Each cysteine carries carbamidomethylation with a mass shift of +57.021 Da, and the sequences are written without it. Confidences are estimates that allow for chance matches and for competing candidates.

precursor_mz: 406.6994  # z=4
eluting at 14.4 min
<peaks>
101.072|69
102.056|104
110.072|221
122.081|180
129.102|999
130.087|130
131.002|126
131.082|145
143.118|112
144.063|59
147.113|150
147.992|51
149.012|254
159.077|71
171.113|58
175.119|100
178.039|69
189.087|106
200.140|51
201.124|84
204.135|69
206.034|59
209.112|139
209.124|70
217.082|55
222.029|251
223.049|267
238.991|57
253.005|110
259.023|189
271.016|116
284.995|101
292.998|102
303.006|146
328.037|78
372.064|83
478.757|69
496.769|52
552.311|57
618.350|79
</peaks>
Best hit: VASEEGASHVSHGATGK [60%]
Measured neutral mass: 1622.768 Da
Peak annotations: [(102.056, "imm. E"), (110.072, "imm. H"), (129.102, "y1-H2O"), (130.087, "y1-NH3"), (143.118, "a2"), (147.113, "y1"), (171.113, "b2"), (204.135, "y2")]

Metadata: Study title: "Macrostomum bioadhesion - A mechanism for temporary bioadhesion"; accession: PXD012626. Taxonomy: Macrostomum lignano. Sample details: strain: DV1. Protease for the digest: trypsin. Precursors were fragmented using HCD; instrument: Q Exactive.